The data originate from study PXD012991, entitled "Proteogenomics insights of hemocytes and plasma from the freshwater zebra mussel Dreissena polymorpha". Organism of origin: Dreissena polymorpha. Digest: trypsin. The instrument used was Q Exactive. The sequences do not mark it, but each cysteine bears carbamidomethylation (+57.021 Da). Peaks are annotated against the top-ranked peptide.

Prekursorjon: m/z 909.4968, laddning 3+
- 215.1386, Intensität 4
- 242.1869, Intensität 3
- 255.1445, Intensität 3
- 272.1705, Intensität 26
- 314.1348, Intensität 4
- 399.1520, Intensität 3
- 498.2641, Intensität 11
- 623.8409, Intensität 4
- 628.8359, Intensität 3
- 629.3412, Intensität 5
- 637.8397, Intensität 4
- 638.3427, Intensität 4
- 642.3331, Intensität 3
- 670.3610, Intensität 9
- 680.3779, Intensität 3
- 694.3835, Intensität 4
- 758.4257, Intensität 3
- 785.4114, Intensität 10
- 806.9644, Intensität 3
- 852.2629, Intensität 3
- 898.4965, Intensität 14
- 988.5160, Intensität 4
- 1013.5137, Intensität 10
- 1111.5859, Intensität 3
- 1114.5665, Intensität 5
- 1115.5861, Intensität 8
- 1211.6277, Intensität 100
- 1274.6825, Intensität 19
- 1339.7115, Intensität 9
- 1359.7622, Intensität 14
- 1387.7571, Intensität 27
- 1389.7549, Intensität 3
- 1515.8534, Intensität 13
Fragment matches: 272.1705 y2 +PR | 498.2641 y4 +PE | 785.4114 y7 +STV | 898.4965 y8 +L | 1013.5137 y9 +D | 1114.5665 y10 +T | 1211.6277 y11 +P | 1339.7115 y12 +K | 670.3610 y12^2 | 1274.6825 b11 | 637.8397 b11^2 | 1387.7571 b12 +I | 694.3835 b12^2 | 1515.8534 b13 +K | 758.4257 b13^2 | 806.9644 b14^2 +P | 255.1445 y2-NH3 | 680.3779 y6-H2O | 628.8359 b11-H2O^2 | 215.1386 a2 | 1359.7622 a12 | 242.1869 internal IK | 314.1348 internal PTD | 638.3427 b11^2 isotope
Top hit: ELEKRPISSAYIKPTDLSTVPEPR, probability 90%
Mods: none; Theoretical neutral mass: 2725.4650 Da; Intensity explained: 89%; Bond coverage: 9 of 23; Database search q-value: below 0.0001; Protein match: DH domain-containing protein (DPMN_124233, A0A9D4JS03); Species: Dreissena polymorpha; Measured neutral mass: 2725.469 Da; Stretches of unproven order: E1-Y11, S18-V20, P21-E22, P23-R24